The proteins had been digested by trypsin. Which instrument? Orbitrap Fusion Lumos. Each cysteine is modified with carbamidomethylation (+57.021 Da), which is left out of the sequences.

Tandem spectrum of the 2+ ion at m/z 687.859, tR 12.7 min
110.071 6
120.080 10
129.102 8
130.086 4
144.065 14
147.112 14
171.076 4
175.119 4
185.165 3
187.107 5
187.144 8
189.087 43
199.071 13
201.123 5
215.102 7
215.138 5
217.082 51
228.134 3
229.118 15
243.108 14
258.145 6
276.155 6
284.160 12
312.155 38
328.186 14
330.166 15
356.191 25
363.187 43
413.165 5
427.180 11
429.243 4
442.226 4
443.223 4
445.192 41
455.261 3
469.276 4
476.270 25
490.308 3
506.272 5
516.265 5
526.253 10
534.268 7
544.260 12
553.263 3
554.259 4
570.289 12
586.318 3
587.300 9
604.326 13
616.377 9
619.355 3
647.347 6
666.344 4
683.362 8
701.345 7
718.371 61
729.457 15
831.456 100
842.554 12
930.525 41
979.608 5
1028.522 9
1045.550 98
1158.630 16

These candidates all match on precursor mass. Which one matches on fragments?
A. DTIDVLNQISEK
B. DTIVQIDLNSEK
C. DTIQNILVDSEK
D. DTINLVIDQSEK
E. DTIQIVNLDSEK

Best fit: A
The number of matched b and y ions is 14 for A, 7 for B, 7 for C, 7 for D and 7 for E.

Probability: 99%
Fragment matches: y1 at 147.112, y2 at 276.155, y3 at 363.187, y4 at 476.270, y5 at 604.326, y6 at 718.371, y7 at 831.456, y8 at 930.525, y9 at 1045.550, y10 at 1158.630, b2 at 217.082, b3 at 330.166, b4 at 445.192, b5 at 544.260, y1-18 at 129.102, y1-17 at 130.086, y2-18 at 258.145, y5-18 at 586.318, y5-17 at 587.300, y6-17 at 701.345, y9-17 at 1028.522, b2-18 at 199.071, b3-18 at 312.155, b4-18 at 427.180, b5-18 at 526.253, a2 at 189.087, a5 at 516.265, int DV-28 at 187.107, int TI-28 at 187.144, int IS at 201.123, int DV at 215.102, int TI at 215.138, int LN at 228.134, int ID at 229.118, int NQ at 243.108, int IDV at 328.186, int LNQ at 356.191, int DVLN at 442.226, int NQIS at 443.223, int VLNQ at 455.261, int LNQI at 469.276